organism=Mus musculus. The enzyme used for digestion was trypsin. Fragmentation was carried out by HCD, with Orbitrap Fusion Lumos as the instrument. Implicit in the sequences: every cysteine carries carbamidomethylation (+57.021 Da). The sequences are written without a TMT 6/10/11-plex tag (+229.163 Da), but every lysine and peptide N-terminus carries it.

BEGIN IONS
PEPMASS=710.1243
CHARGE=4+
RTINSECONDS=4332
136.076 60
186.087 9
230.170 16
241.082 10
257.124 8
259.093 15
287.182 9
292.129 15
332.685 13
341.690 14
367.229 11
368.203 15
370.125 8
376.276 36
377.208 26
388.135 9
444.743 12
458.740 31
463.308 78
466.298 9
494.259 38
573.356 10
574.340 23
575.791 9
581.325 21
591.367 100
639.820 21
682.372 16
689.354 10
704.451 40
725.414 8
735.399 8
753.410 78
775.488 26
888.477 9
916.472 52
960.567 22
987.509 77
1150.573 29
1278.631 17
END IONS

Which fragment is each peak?
376.276 y(1) +K, 463.308 y(2) +S, 591.367 y(3) +Q, 704.451 y(4) +I, 775.488 y(5) +A, 960.567 y(7) +GQ, 367.229 b(1) +H, 466.298 b(2) +V, 581.325 b(3) +D, 682.372 b(4) +T, 341.690 b(4) 2+, 753.410 b(5) +A, 377.208 b(5) 2+, 916.472 b(6) +Y, 458.740 b(6) 2+, 987.509 b(7) +A, 494.259 b(7) 2+, 1150.573 b(8) +Y, 575.791 b(8) 2+, 1278.631 b(9) +Q, 639.820 b(9) 2+, 689.354 b(10) 2+ +V, 573.356 y(3)-H2O, 574.340 y(3)-NH3, 287.182 y(3)-H2O 2+, 332.685 b(4)-H2O 2+, 735.399 b(5)-H2O, 368.203 b(5)-H2O 2+, 725.414 a(5), 888.477 a(6), 186.087 internal GQ, 241.082 internal EE-H2O, 257.124 internal GQA, 259.093 internal EE, 292.129 internal YQ, 370.125 internal EEE-H2O, 388.135 internal EEE, 136.076 imm(Y), 230.170 intact tag

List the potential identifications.
HVDTAYAYQVEEEIGQAIQSK
Probability: 0.99

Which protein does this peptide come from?
Aldo-keto reductase family 1 member C13 (Akr1c13, Q8VC28), residues 48 to 68; number of other genes with the same peptide: 1.

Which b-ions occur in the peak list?
b1, b2, b3, b4, b5, b6, b7, b8, b9 and b10.